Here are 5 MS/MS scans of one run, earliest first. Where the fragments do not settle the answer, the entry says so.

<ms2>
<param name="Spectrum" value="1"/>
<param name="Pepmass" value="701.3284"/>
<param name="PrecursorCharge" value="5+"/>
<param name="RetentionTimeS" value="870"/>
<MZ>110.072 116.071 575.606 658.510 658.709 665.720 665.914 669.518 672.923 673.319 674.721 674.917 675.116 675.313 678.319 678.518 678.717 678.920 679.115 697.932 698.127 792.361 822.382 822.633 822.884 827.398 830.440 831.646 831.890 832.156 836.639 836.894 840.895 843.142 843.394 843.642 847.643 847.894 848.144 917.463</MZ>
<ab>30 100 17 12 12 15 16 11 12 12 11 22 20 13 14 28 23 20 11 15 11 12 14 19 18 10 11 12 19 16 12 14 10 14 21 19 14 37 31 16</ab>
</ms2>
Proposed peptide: MARLTWASHEKM(+15.99)HEGDEGPGHHHKPGLGEGTP
Certainty: toss-up
Competing matches: none found
Precursor neutral mass: 3501.606 Da
What each peak is: 110.072 -> immonium H; 116.071 -> y1; 575.606 -> b14^3; 675.116 -> y31^5; 675.313 -> y31^5 iso1; 697.932 -> parent-17^5; 698.127 -> parent-17^5 iso1; 830.440 -> b7; 917.463 -> b8

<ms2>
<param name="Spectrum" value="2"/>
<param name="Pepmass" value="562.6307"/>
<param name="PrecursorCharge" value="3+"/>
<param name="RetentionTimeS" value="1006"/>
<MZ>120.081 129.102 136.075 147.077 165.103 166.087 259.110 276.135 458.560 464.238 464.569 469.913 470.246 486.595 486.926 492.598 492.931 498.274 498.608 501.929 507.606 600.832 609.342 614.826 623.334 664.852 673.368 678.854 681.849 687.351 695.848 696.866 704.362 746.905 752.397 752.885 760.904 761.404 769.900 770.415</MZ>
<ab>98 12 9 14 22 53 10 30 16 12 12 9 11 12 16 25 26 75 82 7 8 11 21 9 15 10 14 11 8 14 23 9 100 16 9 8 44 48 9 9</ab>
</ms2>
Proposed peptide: FQQFRKSKENNIF
Certainty: very likely
Competing matches: none found
Monoisotopic mass: 1684.8685 Da | Cleavages seen: 3 of 12 | Precursor neutral mass: 1684.870 Da
What each peak is: 120.081 -> immonium F; 166.087 -> y1; 259.110 -> b2-17; 276.135 -> b2; 695.848 -> b11-17^2; 704.362 -> b11^2; 752.397 -> b12-17^2; 760.904 -> b12^2; 761.404 -> b12^2 iso1

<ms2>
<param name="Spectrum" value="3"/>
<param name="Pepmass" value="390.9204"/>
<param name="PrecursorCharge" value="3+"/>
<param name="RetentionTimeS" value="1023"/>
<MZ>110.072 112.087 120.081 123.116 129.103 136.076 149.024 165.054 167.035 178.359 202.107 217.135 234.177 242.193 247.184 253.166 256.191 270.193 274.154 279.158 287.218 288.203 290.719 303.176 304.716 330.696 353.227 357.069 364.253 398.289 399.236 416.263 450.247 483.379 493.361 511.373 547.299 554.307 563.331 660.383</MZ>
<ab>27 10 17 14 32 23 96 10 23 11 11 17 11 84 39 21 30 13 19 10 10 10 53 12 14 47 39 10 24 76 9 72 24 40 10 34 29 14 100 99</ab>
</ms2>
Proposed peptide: IRKLPFQRL
Certainty: very likely
Competing matches: LRKLPFQRL [long shot]
Leucine and isoleucine cannot be told apart here.
Monoisotopic mass: 1169.7397 Da | Cleavages seen: 7 of 8 | Precursor neutral mass: 1169.739 Da
What each peak is (first sequence): 112.087 -> immonium R-17; 120.081 -> immonium F; 247.184 -> b4-18^2; 253.166 -> b2-17; 256.191 -> b4^2; 270.193 -> b2; 288.203 -> y2; 304.716 -> b5^2; 330.696 -> y5^2; 353.227 -> y8^3; 398.289 -> b3; 399.236 -> y3-17; 416.263 -> y3; 483.379 -> a4; 493.361 -> b4-18; 511.373 -> b4; 563.331 -> y4; 660.383 -> y5

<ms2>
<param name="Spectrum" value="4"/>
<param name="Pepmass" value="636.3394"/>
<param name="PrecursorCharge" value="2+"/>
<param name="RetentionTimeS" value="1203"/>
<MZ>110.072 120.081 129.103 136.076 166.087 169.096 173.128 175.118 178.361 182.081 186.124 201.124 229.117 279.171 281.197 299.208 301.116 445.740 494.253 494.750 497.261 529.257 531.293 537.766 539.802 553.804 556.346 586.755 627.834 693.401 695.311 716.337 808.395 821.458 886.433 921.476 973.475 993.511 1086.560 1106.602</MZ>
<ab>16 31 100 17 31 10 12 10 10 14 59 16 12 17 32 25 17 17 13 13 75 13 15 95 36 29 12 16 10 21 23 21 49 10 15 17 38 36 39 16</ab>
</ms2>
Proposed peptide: GKLSGLHGQDLF
Certainty: near certain
Competing matches: none found
Monoisotopic mass: 1270.6670 Da | Cleavages seen: 6 of 11 | Precursor neutral mass: 1270.664 Da
What each peak is: 110.072 -> immonium H; 120.081 -> immonium F; 166.087 -> y1; 169.096 -> b2-17; 173.128 -> internal LS-28; 186.124 -> b2; 201.124 -> internal LS; 229.117 -> internal DL; 279.171 -> y2; 281.197 -> b3-18; 299.208 -> b3; 301.116 -> internal GQD; 497.261 -> b10^2; 553.804 -> b11^2; 556.346 -> b6; 627.834 -> parent-17^2; 693.401 -> b7; 716.337 -> y6; 973.475 -> y9; 993.511 -> b10; 1086.560 -> y10; 1106.602 -> b11

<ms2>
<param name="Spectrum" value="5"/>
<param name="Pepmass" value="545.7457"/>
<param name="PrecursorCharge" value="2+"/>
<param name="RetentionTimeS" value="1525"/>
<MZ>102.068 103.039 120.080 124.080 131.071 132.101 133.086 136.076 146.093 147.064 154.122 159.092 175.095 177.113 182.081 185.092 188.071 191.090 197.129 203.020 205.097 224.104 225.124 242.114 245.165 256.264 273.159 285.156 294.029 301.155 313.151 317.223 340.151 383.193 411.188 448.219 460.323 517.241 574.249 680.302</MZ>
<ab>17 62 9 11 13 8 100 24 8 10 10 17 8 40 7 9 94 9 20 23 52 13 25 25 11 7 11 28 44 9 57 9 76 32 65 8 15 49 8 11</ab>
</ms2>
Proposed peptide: (-17.03)-QLDAYPSGAW
Certainty: very likely
Competing matches: none found
Monoisotopic mass: 1089.4767 Da | Cleavages seen: 5 of 9 | Precursor neutral mass: 1089.477 Da
What each peak is: 136.076 -> immonium Y; 159.092 -> immonium W; 197.129 -> a2; 205.097 -> y1; 224.104 -> internal PSG-18; 225.124 -> b2; 242.114 -> internal PSG; 313.151 -> internal PSGA; 340.151 -> b3; 383.193 -> a4; 411.188 -> b4; 517.241 -> y5; 574.249 -> b5; 680.302 -> y6

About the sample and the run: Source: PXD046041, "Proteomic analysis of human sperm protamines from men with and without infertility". The sample analysed here came from Homo sapiens. The sample: material: sperm; extract: acid-extracted protamines, gel bands of protamine 1 and 2. Proteins were cut into peptides with chymotrypsin. Analysis was carried out on Orbitrap Fusion Lumos.